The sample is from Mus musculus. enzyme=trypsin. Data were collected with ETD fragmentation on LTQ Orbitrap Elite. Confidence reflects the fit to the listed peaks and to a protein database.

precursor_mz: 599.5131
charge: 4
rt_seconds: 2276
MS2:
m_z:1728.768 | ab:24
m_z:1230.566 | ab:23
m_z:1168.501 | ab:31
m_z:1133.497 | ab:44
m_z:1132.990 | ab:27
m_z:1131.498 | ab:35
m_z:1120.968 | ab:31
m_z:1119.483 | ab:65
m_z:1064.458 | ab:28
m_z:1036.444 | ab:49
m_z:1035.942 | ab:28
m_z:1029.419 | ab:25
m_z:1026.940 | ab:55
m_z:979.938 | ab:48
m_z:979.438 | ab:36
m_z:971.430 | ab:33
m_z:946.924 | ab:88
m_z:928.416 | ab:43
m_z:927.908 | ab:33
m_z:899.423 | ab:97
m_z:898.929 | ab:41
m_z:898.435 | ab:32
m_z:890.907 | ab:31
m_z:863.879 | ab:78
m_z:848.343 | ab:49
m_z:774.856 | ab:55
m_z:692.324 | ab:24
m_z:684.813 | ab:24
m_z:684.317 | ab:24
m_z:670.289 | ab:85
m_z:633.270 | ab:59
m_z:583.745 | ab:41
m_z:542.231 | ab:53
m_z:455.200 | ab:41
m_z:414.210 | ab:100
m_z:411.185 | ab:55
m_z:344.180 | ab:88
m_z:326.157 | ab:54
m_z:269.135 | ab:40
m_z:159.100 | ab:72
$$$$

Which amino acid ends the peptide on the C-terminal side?
That is arginine (R).

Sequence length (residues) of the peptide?
21 residues in total.

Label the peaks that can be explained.
- 946.924: c17^2
- 344.180: z3
- 670.289: c6
- 863.879: z15^2
- 159.100: z1
- 1119.483: c20^2
- 774.856: c14^2
- 1026.940: c18^2
- 326.157: c3
- 542.231: c5
- 848.343: z7
- 1036.444: z18^2 M+1
- 1133.497: z20^2 M+1
- 928.416: z16^2 M+1
- 583.745: c10^2
- 455.200: c4
- 269.135: c2
- 1131.498: z10
- 971.430: z17^2
- 927.908: z16^2
- 1035.942: z18^2
- 1064.458: z19^2
- 1132.990: z20^2
- 1029.419: c9
- 684.813: z12^2 M+1
- 684.317: z12^2
- 1230.566: z11

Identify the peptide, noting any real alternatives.
NHGESQETEHVVPSQSEC(cam)QGR, 99%

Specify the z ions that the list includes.
z1, z3, z7, z10, z11, z12, z15, z16, z17, z18, z19 and z20.

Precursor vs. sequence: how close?
By calculation the m/z is 599.5136, which means an error of -0.9 ppm.

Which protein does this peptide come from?
Protein FAM13C (Fam13c, Q9DBR2), residues 102 to 122; number of other genes with the same peptide: 3.